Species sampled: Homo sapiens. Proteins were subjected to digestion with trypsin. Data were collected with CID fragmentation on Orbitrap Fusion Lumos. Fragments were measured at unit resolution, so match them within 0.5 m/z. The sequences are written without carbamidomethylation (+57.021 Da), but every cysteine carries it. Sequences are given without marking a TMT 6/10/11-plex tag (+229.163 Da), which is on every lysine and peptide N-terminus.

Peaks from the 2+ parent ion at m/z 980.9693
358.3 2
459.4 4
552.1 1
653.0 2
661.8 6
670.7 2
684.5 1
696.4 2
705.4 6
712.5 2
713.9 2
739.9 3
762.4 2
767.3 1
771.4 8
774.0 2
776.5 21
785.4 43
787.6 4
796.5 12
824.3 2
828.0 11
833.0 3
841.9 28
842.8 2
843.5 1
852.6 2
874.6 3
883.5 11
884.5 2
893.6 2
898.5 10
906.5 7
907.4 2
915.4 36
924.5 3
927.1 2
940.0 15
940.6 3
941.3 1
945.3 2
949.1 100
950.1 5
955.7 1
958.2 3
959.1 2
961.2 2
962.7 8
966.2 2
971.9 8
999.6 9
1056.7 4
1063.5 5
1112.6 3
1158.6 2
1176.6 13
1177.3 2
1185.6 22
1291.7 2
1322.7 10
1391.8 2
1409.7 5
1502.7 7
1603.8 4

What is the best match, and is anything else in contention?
{"QTPNDLTGEHSCIM(+15.99)L": 0.99}

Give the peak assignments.
358.3: b1
459.4: b2
661.8: b10++
705.4: b11++
776.5: y6
785.4: b5
841.9: b13++
898.5: b6
915.4: b14++
971.9: prec-H2O++
999.6: b7
1056.7: b8
1063.5: y9
1158.6: y10-H2O
1176.6: y10
1185.6: b9
1322.7: b10
1409.7: b11
1502.7: y13
1603.8: y14